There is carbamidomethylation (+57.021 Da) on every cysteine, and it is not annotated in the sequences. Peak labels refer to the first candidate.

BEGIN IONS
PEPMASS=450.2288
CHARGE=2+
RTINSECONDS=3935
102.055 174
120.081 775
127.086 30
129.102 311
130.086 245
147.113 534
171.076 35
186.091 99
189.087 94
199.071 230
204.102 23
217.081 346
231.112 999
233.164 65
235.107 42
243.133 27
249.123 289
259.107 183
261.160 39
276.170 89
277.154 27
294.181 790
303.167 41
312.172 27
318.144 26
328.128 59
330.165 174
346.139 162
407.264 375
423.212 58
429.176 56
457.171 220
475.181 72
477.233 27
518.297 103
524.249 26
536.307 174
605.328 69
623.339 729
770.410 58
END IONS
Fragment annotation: y1 at 147.11 | y2 at 294.18 | y3 at 407.26 | y4 at 536.31 | y5 at 623.34 | y5^2 at 312.17 | y6 at 770.41 | y1-H2O at 129.10 | y1-NH3 at 130.09 | y2-H2O at 276.17 | y2-NH3 at 277.15 | y4-H2O at 518.30 | y5-H2O at 605.33 | y5-H2O^2 at 303.17 | b2-H2O at 259.11 | b3-H2O at 346.14 | b4-H2O at 475.18 | a1 at 102.06 | a2 at 249.12 | SE-CO internal at 189.09 | SE-H2O internal at 199.07 | SE internal at 217.08 | IF-CO internal at 233.16 | FS internal at 235.11 | EI internal at 243.13 | IF internal at 261.16 | SEI internal at 330.17 | FSEI internal at 477.23 | imm. F at 120.08
Interpretation: EFSEIFK, probability 99%
Molecular formula: C43H62N8O13; Monoisotopic mass: 898.4436 Da; Precursor error: -0.7 ppm; Explained intensity: 79%; Backbone bonds with an ion: 6 of 6; Protein: ABC transporter domain-containing protein (AXG93_673s1320, A0A176WKS9); Protein positions: 487-493; Protein's organism: Marchantia polymorpha

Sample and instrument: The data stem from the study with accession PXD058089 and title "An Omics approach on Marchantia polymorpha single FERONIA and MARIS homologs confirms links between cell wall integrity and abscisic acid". Source species: Marchantia polymorpha. Recorded for this sample: run type: fraction series; material: thallus with rhizoids; pooled conditions: Tak-1, Tak-2, Mpfer-1, Mpmri-1; extract: strong cation exchange fractionation; fraction: SCX fraction 7. Protease: trypsin. Acquired on Q Exactive Plus with HCD.